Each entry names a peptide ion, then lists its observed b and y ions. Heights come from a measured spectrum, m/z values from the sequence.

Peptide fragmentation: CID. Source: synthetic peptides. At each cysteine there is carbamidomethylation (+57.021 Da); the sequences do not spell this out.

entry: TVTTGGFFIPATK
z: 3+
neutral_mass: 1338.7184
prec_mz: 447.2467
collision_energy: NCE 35
x: [147.113, 160.102, 201.123, 208.629, 248.160, 265.171, 302.171, 319.198, 338.705, 403.219, 412.239, 416.250, 440.750, 460.240, 469.261, 517.262, 529.334, 570.308, 664.330, 676.403, 811.398, 924.483]
RelativeIntensity: [3, 3, 30, 17, 3, 10, 3, 11, 41, 11, 14, 100, 85, 3, 2, 17, 40, 77, 30, 29, 45, 7]
assignment: ["y1", "y3++", "b2", "y4++", "y2", "y5++", "b3", "y3", "y6++", "b4", "y7++", "y4", "y8++", "b5", "y9++", "b6", "y5", "y11++", "b7", "y6", "b8", "b9"]

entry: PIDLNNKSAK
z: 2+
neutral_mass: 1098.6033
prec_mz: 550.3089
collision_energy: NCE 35
x: [211.144, 218.150, 305.182, 326.171, 331.185, 387.727, 398.222, 433.277, 439.255, 441.738, 445.241, 477.256, 501.783, 661.363, 667.341, 774.447, 795.436, 882.468, 889.474, 953.505, 1002.558]
RelativeIntensity: [10, 2, 8, 25, 1, 5, 1, 6, 6, 2, 28, 4, 29, 24, 7, 26, 8, 4, 100, 14, 8]
assignment: ["b2", "y2", "y3", "b3", "y6++", "y7++", "b7++", "y4", "b4", "b8++", "y8++", "b9++", "y9++", "y6", "b6", "y7", "b7", "b8", "y8", "b9", "y9"]

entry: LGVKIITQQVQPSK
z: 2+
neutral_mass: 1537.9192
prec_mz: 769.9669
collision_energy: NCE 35
x: [234.145, 270.181, 331.198, 398.276, 427.279, 458.248, 459.256, 491.308, 511.360, 514.790, 540.842, 558.325, 571.332, 604.872, 624.444, 635.380, 653.398, 684.914, 686.383, 696.914, 713.425, 725.492, 814.442, 853.551, 915.489, 981.609, 1028.573, 1080.678, 1141.658, 1208.736, 1269.753, 1305.789, 1392.821]
RelativeIntensity: [3, 3, 76, 19, 2, 6, 13, 5, 46, 3, 3, 17, 4, 3, 51, 43, 5, 16, 24, 6, 13, 24, 19, 14, 82, 15, 98, 38, 61, 100, 5, 4, 7]
assignment: ["y2", "b3", "y3", "b4", "b8++", "y8++", "y4", "b9++", "b5", "y9++", "b10++", "y5", "y10++", "b11++", "b6", "y11++", "b12++", "y12++", "y6", "b13++", "y13++", "b7", "y7", "b8", "y8", "b9", "y9", "b10", "y10", "b11", "y11", "b12", "b13"]

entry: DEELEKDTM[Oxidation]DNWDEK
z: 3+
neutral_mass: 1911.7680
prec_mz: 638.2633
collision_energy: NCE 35
x: [245.077, 276.155, 374.119, 391.182, 477.187, 480.711, 487.203, 527.711, 554.229, 577.262, 585.224, 611.743, 616.246, 649.272, 668.764, 691.305, 713.793, 761.804, 770.335, 806.332, 819.317, 834.857, 859.368, 883.839, 953.367, 960.416]
RelativeIntensity: [14, 4, 10, 2, 3, 3, 7, 4, 3, 3, 2, 3, 7, 10, 2, 3, 39, 8, 52, 7, 4, 100, 2, 3, 2, 1]
assignment: ["b2", "y2", "b3", "y3", "y7++", "b8++", "b4", "y8++", "b9++", "y4", "y9++", "b10++", "b5", "y10++", "b11++", "y5", "y11++", "b12++", "y12++", "y6", "b13++", "y13++", "b7", "b14++", "y7", "b8"]

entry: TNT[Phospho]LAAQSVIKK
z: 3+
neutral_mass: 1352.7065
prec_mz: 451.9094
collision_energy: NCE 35
x: [147.113, 194.650, 216.098, 244.184, 275.208, 287.700, 351.729, 387.248, 388.292, 397.112, 422.766, 479.308, 487.360, 510.196, 569.815, 574.392, 581.233, 604.308, 626.837, 652.270, 702.451, 773.488, 780.329, 844.525, 867.361]
RelativeIntensity: [12, 1, 27, 6, 6, 9, 13, 33, 38, 10, 100, 36, 11, 4, 38, 44, 13, 6, 46, 3, 6, 7, 1, 3, 2]
assignment: ["y1", "y3++", "b2", "y4++", "y2", "y5++", "y6++", "y7++", "y3", "b3", "y8++", "y9++", "y4", "b4", "y10++", "y5", "b5", "b11++", "y11++", "b6", "y6", "y7", "b7", "y8", "b8"]

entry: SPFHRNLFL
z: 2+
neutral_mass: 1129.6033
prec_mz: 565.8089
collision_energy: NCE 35
x: [185.092, 279.170, 332.160, 370.185, 400.232, 426.727, 469.219, 473.767, 500.262, 522.293, 625.320, 662.398, 739.363, 799.457, 852.448, 946.526, 999.516]
RelativeIntensity: [1, 8, 3, 7, 6, 32, 5, 23, 100, 8, 4, 13, 3, 20, 13, 7, 2]
assignment: ["b2", "y2", "b3", "b6++", "y6++", "b7++", "b4", "y7++", "b8++", "y8++", "b5", "y5", "b6", "y6", "b7", "y7", "b8"]

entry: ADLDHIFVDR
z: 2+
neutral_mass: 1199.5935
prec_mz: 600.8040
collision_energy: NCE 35
x: [175.119, 290.146, 300.155, 389.214, 393.716, 415.182, 451.230, 456.235, 507.772, 513.748, 536.283, 552.241, 565.285, 649.367, 665.325, 786.426, 812.394, 901.453, 911.462, 1014.537, 1026.489]
RelativeIntensity: [6, 6, 2, 12, 43, 4, 18, 1, 79, 1, 100, 26, 16, 56, 36, 35, 9, 19, 8, 4, 19]
assignment: ["y1", "y2", "b3", "y3", "y6++", "b4", "y7++", "b8++", "y8++", "b9++", "y4", "b5", "y9++", "y5", "b6", "y6", "b7", "y7", "b8", "y8", "b9"]

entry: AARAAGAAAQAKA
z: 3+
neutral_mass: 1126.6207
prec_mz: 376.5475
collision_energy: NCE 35
x: [143.081, 209.126, 244.645, 280.164, 285.161, 289.187, 299.183, 320.680, 356.198, 370.220, 417.246, 420.228, 441.257, 455.746, 488.283, 493.281, 519.794, 528.799, 559.320, 569.315, 640.353, 711.390]
RelativeIntensity: [6, 1, 5, 1, 2, 5, 3, 10, 7, 3, 8, 5, 2, 3, 9, 100, 6, 13, 1, 5, 6, 1]
assignment: ["b2", "y4++", "y5++", "y6++", "b7++", "y3", "b3", "b8++", "b9++", "b4", "y4", "b10++", "b5", "b11++", "y5", "y11++", "b12++", "y12++", "y6", "b7", "b8", "b9"]

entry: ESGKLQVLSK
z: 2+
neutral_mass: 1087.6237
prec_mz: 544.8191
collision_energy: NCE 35
x: [217.082, 234.145, 258.145, 322.174, 344.224, 347.229, 371.708, 402.198, 408.271, 428.250, 436.782, 446.297, 471.766, 480.298, 515.282, 574.356, 643.341, 687.440, 742.409, 815.535, 855.493, 872.556, 942.525, 959.588]
RelativeIntensity: [2, 21, 3, 1, 2, 16, 3, 3, 9, 4, 22, 17, 4, 100, 11, 19, 6, 44, 9, 6, 19, 6, 15, 3]
assignment: ["b2", "y2", "b5++", "b6++", "y6++", "y3", "b7++", "b4", "y7++", "b8++", "y8++", "y4", "b9++", "y9++", "b5", "y5", "b6", "y6", "b7", "y7", "b8", "y8", "b9", "y9"]

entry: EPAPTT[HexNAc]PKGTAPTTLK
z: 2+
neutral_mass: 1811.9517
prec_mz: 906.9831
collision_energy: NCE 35
x: [298.140, 361.245, 496.240, 507.303, 541.772, 559.345, 592.296, 630.382, 659.367, 676.341, 726.864, 731.430, 758.417, 788.451, 793.935, 800.367, 833.930, 842.462, 916.546, 1013.599, 1025.515, 1183.584, 1254.621, 1317.726, 1351.674, 1418.774, 1515.826, 1586.864, 1666.853]
RelativeIntensity: [1, 3, 1, 1, 1, 21, 3, 9, 2, 1, 1, 8, 96, 24, 33, 3, 3, 100, 2, 55, 2, 2, 4, 4, 1, 2, 9, 2, 2]
assignment: ["b3", "y3", "b5", "y10++", "b9++", "y5", "b10++", "y6", "y11++", "b12++", "b13++", "y7", "y13++", "y8", "y14++", "b6", "b15++", "y15++", "y9", "y10", "b8", "b10", "b11", "y11", "b12", "y12", "y13", "y14", "b15"]

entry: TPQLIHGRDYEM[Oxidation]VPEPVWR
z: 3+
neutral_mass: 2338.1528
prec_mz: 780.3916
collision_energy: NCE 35
x: [327.166, 343.685, 374.211, 392.211, 440.250, 441.745, 452.262, 460.267, 509.775, 515.263, 553.334, 557.319, 591.307, 655.828, 661.316, 686.362, 690.393, 718.829, 729.346, 747.415, 783.415, 796.880, 825.391, 827.406, 882.483, 891.928, 893.920, 903.516, 950.462, 989.988, 1007.004, 1018.543, 1029.519, 1071.033, 1119.560, 1158.561, 1181.606, 1310.649, 1321.625, 1457.684]
RelativeIntensity: [9, 7, 4, 9, 26, 11, 11, 4, 26, 9, 20, 78, 9, 26, 46, 11, 13, 13, 87, 61, 7, 7, 57, 17, 15, 57, 100, 4, 72, 4, 15, 7, 11, 9, 7, 7, 2, 2, 13, 4]
assignment: ["b3", "y5++", "b7++", "y6++", "b4", "y7++", "b8++", "y3", "b9++", "y8++", "b5", "y4", "b10++", "b11++", "y10++", "y5", "b6", "y11++", "b12++", "b7", "y6", "y12++", "y13++", "b14++", "y7", "b15++", "y14++", "b8", "y15++", "b17++", "y16++", "b9", "y8", "y17++", "y18++", "y9", "b10", "b11", "y10", "b12"]

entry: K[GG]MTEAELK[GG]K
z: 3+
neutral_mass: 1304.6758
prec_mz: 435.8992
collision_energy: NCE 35
x: [147.113, 187.596, 195.129, 238.120, 251.671, 302.642, 316.192, 338.160, 351.711, 374.186, 389.251, 402.681, 416.232, 459.223, 466.756, 475.233, 502.335, 532.276, 580.292, 604.276, 631.377, 675.313, 702.414, 804.356, 831.457, 917.440]
RelativeIntensity: [7, 3, 1, 3, 19, 7, 8, 18, 37, 17, 55, 32, 58, 22, 25, 13, 100, 8, 44, 38, 38, 27, 13, 25, 2, 1]
assignment: ["y1", "b2++", "y2++", "b3++", "y3++", "b4++", "y4++", "b5++", "y5++", "b2", "y2", "b6++", "y6++", "b7++", "y7++", "b3", "y3", "y8++", "b8++", "b4", "y4", "b5", "y5", "b6", "y6", "b7"]